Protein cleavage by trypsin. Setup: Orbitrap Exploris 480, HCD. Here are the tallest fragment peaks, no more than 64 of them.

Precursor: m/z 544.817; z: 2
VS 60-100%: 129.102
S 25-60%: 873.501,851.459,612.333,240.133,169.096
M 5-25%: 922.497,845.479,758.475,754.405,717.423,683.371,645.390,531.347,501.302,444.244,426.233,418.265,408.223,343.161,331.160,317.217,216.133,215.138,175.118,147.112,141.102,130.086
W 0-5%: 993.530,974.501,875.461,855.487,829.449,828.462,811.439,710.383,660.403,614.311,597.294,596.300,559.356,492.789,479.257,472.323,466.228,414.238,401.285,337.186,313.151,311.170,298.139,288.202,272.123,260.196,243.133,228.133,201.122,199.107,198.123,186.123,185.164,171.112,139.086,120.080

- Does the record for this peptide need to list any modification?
  No modifications to list.

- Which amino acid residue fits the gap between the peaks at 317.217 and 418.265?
  With a residue mass of 101.048, threonine (T) matches the gap of 101.048.

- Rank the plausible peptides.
  SKDLNLTGLK (prob. 99%)

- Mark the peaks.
  129.102 y1-H2O, 873.501 y8, 444.244 b4, 758.475 y7, 147.112 y1, 216.133 b2, 426.233 b4-H2O, 418.265 y4, 645.390 y6, 130.086 y1-NH3, 317.217 y3, 754.405 b7-H2O, 331.160 b3, 501.302 y9²⁺, 343.161 DLN internal, 531.347 y5, 199.107 b2-NH3, 198.123 b2-H2O, 855.487 y8-H2O, 313.151 b3-H2O, 260.196 y2, 492.789 y9-NH3²⁺

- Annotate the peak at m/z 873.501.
  m/z 873.501 = y8; the last 8 residues (DLNLTGLK), charge 1+.